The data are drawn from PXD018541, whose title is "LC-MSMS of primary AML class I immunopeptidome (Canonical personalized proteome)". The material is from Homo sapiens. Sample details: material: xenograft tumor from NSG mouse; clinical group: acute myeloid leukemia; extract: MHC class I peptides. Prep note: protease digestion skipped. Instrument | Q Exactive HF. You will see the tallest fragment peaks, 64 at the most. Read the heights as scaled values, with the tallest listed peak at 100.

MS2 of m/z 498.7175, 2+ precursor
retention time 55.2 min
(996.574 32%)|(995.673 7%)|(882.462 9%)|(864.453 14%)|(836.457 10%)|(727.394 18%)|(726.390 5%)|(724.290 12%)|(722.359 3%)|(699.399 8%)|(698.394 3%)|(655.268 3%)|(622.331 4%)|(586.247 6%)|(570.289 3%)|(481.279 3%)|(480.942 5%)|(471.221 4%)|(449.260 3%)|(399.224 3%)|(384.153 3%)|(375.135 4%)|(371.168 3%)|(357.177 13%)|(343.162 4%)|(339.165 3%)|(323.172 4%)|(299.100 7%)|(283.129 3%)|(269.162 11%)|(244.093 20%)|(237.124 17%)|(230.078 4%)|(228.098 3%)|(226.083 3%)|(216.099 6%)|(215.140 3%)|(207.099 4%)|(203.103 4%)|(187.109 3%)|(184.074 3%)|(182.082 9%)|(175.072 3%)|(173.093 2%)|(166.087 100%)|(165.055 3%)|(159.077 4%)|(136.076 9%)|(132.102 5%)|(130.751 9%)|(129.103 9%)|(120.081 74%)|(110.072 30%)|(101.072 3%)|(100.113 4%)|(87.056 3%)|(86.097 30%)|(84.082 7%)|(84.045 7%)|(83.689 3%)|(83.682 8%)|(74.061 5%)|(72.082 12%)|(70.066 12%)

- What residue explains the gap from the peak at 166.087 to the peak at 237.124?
  The separation is 71.037, consistent with alanine (A) at residue mass 71.037.

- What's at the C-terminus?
  F = phenylalanine.

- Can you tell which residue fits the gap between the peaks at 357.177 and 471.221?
  Taking the difference yields 114.044, in agreement with asparagine (N), residue mass 114.043.

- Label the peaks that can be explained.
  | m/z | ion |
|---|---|
| 166.087 | y1 +F |
| 237.124 | y2 +A |
| 244.093 | b2 +NE |
| 357.177 | b3 +I |
| 471.221 | b4 +N |
| 586.247 | b5 +D |
| 226.083 | b2-H2O |
| 339.165 | b3-H2O |
| 655.268 | b6-H2O |
| 87.056 | a1 |
| 216.099 | a2 |
| 159.077 | internal-SA |
| 175.072 | internal-SS |
| 230.078 | internal-ND |
| 343.162 | internal-IND |
| 84.045 | imm(E-H2O) |
| 86.097 | imm(L/I) |
| 120.081 | imm(F) |

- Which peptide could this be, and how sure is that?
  {"NEINDSSAF": "99%"}

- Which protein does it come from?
  Zinc finger MYM-type protein 1 (ZMYM1, Q5SVZ6), residues 635 to 643.

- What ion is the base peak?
  The annotation at m/z 166.087 is y1, which stands for the last residue (F), charge 1+.

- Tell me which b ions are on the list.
  b2, b3, b4 and b5.